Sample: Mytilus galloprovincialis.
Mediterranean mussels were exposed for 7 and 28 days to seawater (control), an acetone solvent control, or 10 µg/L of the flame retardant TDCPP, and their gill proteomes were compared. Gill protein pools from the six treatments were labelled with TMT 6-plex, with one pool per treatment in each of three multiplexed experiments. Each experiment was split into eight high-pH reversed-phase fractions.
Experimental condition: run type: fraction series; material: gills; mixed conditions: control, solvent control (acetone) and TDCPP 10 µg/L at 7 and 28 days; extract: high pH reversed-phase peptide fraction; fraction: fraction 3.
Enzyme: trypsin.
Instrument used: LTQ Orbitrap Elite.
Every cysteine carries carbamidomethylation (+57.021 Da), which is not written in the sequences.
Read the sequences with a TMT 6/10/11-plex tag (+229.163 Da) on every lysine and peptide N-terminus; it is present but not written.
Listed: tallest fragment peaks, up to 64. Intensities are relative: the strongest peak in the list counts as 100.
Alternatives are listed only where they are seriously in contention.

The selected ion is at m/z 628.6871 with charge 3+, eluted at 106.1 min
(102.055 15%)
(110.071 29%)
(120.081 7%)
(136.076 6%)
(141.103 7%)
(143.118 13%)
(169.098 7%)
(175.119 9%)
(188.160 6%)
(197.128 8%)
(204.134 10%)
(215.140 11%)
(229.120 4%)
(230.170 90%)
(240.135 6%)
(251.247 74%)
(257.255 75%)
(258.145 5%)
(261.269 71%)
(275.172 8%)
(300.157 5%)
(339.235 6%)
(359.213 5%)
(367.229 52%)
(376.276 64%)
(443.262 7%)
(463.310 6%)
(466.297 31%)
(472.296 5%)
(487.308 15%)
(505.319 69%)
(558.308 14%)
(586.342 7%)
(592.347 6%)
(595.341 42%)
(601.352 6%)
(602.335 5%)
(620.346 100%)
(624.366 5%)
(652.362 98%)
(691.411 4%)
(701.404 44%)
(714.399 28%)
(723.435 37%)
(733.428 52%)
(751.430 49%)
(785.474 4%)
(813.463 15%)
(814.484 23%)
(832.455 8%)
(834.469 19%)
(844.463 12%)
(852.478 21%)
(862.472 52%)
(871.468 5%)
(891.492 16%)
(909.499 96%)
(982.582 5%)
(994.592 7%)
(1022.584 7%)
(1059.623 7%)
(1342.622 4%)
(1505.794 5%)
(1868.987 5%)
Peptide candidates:
1. HVEGVTGIELDEK: confident
Modifications: only the fixed ones; Calculated monoisotopic mass: 1883.0406 Da; Backbone bonds with an ion: 12 of 12; Protein's organism: Mytilus galloprovincialis; Neutral mass: 1883.039 Da
Peak identities:
- 376.276: y1 +K
- 505.319: y2 +E
- 620.346: y3 +D
- 733.428: y4 +L
- 862.472: y5 +E
- 367.229: b1 +H
- 466.297: b2 +V
- 595.341: b3 +E
- 652.362: b4 +G
- 751.430: b5 +V
- 852.478: b6 +T
- 909.499: b7 +G
- 1022.584: b8 +I
- 487.308: y2-H2O
- 602.335: y3-H2O
- 844.463: y5-H2O
- 558.308: y8-H2O^2
- 834.469: b6-H2O
- 891.492: b7-H2O
- 339.235: a1
- 624.366: a4
- 723.435: a5
- 994.592: a8
- 229.120: VE internal
- 240.135: GVT-H2O internal
- 258.145: GVT internal
- 300.157: GIE internal
- 102.055: imm. E
- 110.071: imm. H
- 230.170: intact tag